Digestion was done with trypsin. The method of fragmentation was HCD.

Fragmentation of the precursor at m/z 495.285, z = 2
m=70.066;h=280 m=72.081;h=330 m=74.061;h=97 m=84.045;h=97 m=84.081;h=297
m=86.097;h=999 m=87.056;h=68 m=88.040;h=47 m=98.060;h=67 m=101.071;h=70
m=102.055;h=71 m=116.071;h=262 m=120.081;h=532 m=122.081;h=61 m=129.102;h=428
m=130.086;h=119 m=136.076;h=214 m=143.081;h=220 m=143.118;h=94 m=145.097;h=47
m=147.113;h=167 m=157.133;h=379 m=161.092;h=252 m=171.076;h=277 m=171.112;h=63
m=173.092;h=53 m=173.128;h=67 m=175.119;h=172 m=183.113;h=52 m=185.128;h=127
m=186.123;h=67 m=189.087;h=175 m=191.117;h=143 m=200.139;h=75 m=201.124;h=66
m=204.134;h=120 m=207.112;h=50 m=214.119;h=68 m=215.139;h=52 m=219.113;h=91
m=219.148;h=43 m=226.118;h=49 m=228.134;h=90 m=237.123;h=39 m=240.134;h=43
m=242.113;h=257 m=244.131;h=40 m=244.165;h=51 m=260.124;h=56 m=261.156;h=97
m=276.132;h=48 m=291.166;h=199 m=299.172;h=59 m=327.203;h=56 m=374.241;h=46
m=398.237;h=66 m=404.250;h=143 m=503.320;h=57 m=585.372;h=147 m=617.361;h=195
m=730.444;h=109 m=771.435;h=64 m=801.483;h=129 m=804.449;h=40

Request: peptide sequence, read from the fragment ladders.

The precursor has m/z 495.285 and charge 2+, which gives a neutral mass of 988.555 Da.

Series: y; read from: C-terminus; start: water plus a proton (19.018):
y1 147.113: +128.095 = K
y2 204.134: +57.021 = G
y3 291.166: +87.032 = S
y4 404.250: +113.084 = L/I
y5 503.320: +99.070 = V
y6 617.361: +114.041 = N
y7 730.444: +113.083 = L/I
y8 801.483: +71.039 = A
From the final y ion to the whole peptide (MH+): 188.08 = a gap (could be G + M, or S + T, in either order)

In the b series, reading runs from the N-terminus and begins at a proton (1.007):
b2 189.087: +188.080 = a gap (could be G + M, or S + T, in either order)
b3 260.124: +71.037 = A

Putting the steps together: {188.080}ALNVLSGK. This is not a full sequence. L stands for leucine or isoleucine, which have the same mass.

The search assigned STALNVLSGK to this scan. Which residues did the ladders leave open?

188.080 Da is ST, whose residues add up to 188.080.
Its calculated mass is 988.555 Da, and the precursor gives 988.555.

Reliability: almost certain
Identified fragments: 147.113 y1; 204.134 y2; 291.166 y3; 404.250 y4; 503.320 y5; 617.361 y6; 730.444 y7; 801.483 y8; 189.087 b2; 260.124 b3; 129.102 y1-18; 130.086 y1-17; 186.123 y2-18; 171.076 b2-18; 242.113 b3-18; 161.092 a2; 299.172 internal ALN; 327.203 internal LNV; 398.237 internal ALNV; 72.081 imm V; 74.061 imm T; 84.081 imm K-17; 86.097 imm L/I; 87.056 imm N